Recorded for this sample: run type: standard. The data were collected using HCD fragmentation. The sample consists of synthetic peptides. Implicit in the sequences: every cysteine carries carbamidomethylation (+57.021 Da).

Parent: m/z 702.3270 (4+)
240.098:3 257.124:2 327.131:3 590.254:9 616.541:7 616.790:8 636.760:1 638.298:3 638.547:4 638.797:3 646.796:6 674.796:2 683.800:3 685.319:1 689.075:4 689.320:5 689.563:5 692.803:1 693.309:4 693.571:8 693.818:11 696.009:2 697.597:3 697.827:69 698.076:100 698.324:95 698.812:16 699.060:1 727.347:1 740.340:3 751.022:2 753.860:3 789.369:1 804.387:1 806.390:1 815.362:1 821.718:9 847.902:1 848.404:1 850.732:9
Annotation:
* 240.10 = b2-NH3+
* 257.12 = b2+
* 327.13 = b3-NH3+
* 590.25 = y10++
* 616.54 = y22++++
* 616.79 = y22++++ M+1
* 638.30 = y23++++
* 638.55 = y23++++ M+1
* 638.80 = y23++++ M+2
* 646.80 = y11++
* 692.80 = b13-NH3++
* 697.83 = prec-H2O++++
* 698.08 = prec-NH3++++
* 698.32 = prec-NH3++++ M+1
* 727.35 = y19+++
* 751.02 = y20+++
* 753.86 = y13++
* 789.37 = y21+++
* 804.39 = y14++
* 821.72 = y22+++
* 847.90 = y15++
* 848.40 = y15++ M+1
* 850.73 = y23+++
Best hit: QQSPDADRVDSTTLLGNACQDCAKR
ID confidence: 90%
PTMs: only the fixed ones
Calculated mass: 2805.2770 Da
Precursor mass error: +0.7 ppm
Bond coverage: 10 of 24